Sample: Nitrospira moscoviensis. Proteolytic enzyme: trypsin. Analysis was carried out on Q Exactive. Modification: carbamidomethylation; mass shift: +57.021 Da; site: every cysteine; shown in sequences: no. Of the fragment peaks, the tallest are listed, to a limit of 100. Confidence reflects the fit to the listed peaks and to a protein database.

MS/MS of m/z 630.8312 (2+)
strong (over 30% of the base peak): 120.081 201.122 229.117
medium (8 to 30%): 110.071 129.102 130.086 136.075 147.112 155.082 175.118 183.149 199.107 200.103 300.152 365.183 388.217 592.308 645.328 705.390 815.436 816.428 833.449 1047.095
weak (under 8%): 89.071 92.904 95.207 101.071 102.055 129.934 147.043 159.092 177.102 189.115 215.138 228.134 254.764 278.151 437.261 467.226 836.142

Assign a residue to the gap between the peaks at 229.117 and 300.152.
The two peaks differ by 71.035; this matches alanine (A), residue mass 71.037.

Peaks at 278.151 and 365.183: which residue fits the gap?
Taking the difference yields 87.032, in agreement with serine (S), residue mass 87.032.

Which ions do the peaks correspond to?
* 147.112 = y1 +K
* 278.151 = y2 +M
* 365.183 = y3 +S
* 592.308 = y5 +NI
* 705.390 = y6 +L
* 833.449 = y7 +Q
* 229.117 = b2 +DI
* 300.152 = b3 +A
* 129.102 = y1-H2O
* 130.086 = y1-NH3
* 815.436 = y7-H2O
* 816.428 = y7-NH3
* 201.122 = a2
* 200.103 = int AQ
* 228.134 = int LN
* 101.071 = immonium Q

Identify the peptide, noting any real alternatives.
DIAQQLNISMK (high)

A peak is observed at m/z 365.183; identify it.
m/z 365.183: y3, the last 3 residues (SMK), charge 1+.

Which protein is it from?
Response regulator, LuxR family (NITMOv2_2539, A0A0K2GED7), residues 170 to 180.